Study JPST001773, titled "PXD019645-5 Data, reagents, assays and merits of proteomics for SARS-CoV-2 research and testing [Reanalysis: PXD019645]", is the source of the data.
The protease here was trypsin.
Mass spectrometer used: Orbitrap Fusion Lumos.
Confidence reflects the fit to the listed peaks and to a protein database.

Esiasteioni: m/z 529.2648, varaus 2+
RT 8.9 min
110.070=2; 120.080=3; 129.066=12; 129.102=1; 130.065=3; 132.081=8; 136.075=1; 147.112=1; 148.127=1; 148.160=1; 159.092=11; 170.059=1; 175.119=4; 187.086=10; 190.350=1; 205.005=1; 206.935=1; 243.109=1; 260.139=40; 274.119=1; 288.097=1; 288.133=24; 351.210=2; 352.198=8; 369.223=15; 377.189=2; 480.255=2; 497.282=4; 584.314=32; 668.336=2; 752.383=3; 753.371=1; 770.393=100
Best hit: TWWSQPPR
Probability: 99%
PTMs: none
Theoretical neutral mass: 1056.5141 Da
Mass error: +0.9 ppm
Bonds covered: 5 of 7
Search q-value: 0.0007
Neutral mass: 1056.515 Da
Order not fixed by the main ion series: T1-W2
Marked peaks: 159.092 -> imm(W), 175.119 -> y1+, 260.139 -> a2+, 274.119 -> int. WS, 288.133 -> b2+, 351.210 -> y3-H2O+, 352.198 -> y3-NH3+, 369.223 -> y3+, 377.189 -> y6-NH3++, 480.255 -> y4-NH3+, 497.282 -> y4+, 584.314 -> y5+, 752.383 -> y6-H2O+, 753.371 -> y6-NH3+, 770.393 -> y6+